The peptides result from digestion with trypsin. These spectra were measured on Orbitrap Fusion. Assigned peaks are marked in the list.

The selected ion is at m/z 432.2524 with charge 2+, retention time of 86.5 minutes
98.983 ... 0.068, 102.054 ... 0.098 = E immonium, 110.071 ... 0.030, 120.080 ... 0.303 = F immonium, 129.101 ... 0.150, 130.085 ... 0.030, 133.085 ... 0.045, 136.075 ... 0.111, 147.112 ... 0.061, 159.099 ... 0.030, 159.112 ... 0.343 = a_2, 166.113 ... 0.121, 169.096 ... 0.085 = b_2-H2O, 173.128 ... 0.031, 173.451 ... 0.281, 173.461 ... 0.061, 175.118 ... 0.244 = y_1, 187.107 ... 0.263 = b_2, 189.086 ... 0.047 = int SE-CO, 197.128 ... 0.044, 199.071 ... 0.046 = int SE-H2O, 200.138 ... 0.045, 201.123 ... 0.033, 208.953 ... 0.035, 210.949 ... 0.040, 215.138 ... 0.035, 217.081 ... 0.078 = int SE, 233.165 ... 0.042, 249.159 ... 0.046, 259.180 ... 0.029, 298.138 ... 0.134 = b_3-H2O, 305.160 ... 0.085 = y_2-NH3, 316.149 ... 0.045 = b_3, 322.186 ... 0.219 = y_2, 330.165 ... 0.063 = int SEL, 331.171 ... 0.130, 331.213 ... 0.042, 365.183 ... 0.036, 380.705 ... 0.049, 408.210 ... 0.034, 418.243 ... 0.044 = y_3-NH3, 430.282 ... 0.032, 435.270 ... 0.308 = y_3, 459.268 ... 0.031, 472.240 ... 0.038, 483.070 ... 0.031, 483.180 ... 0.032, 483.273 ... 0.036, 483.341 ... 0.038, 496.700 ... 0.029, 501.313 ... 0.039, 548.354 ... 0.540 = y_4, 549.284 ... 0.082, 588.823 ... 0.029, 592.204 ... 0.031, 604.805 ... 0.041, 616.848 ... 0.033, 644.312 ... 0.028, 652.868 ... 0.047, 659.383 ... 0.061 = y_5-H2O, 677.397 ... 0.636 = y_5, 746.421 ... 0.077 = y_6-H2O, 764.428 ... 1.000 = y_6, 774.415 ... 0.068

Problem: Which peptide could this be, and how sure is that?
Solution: VSELLFR
Assignment confidence: 99%

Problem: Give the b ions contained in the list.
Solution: b2 and b3.

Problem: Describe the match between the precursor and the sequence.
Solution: The theoretical value, m/z 432.2529, yields a relative error of -1.2 ppm.

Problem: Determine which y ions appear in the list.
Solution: y1, y2, y3, y4, y5 and y6.